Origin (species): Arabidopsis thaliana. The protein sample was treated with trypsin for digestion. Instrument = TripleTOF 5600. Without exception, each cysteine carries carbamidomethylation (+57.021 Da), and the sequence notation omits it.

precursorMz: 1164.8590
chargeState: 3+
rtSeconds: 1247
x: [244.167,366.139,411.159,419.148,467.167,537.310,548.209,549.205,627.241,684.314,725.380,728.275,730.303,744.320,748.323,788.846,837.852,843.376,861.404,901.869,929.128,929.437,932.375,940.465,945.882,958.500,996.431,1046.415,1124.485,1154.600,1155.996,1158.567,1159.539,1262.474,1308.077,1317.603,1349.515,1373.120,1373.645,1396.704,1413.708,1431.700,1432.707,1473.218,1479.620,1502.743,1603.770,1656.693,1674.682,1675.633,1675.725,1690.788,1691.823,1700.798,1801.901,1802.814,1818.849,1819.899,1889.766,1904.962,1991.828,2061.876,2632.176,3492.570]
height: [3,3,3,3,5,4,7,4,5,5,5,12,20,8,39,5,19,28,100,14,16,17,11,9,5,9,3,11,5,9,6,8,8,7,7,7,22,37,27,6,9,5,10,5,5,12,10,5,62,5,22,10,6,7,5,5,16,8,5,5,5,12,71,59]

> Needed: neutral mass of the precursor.
Applying (m/z − 1.00728) × 3 yields 3491.555 Da.

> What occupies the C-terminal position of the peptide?
K (lysine).

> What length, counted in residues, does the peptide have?
Number of residues: 33.

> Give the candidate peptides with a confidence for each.
AM(ox)AEETVLPSLSSVATSQPVESSENGFTSES(ph)PK
Probability correct: 95%

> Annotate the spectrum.
244.167 (y2); 411.159 (y3); 548.209 (b5); 627.241 (y5); 684.314 (b7-CH4SO); 728.275 (y6); 730.303 (b7-H2O); 748.323 (b7); 788.846 (y15-H3PO4++); 837.852 (y15++); 843.376 (b8-H2O); 861.404 (b8); 901.869 (y16++); 932.375 (y8); 1046.415 (y9); 1124.485 (y21++); 1158.567 (b11); 1262.474 (y11); 1308.077 (y25-NH3++); 1349.515 (y12); 1373.120 (y26++); 1413.708 (b14-H2O); 1431.700 (b14); 1502.743 (b15); 1603.770 (b16); 1656.693 (y15-H2O); 1674.682 (y15); 1690.788 (b17); 1818.849 (b18); 1889.766 (y17); 2061.876 (y19); 2632.176 (y25); 3492.570 (p)

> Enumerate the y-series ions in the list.
y2, y3, y5, y6, y8, y9, y11, y12, y15, y16, y17, y19, y21, y25 and y26.

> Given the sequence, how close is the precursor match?
With a calculated m/z of 1164.8586, the error comes to +0.4 ppm.

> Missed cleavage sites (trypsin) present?
There are none.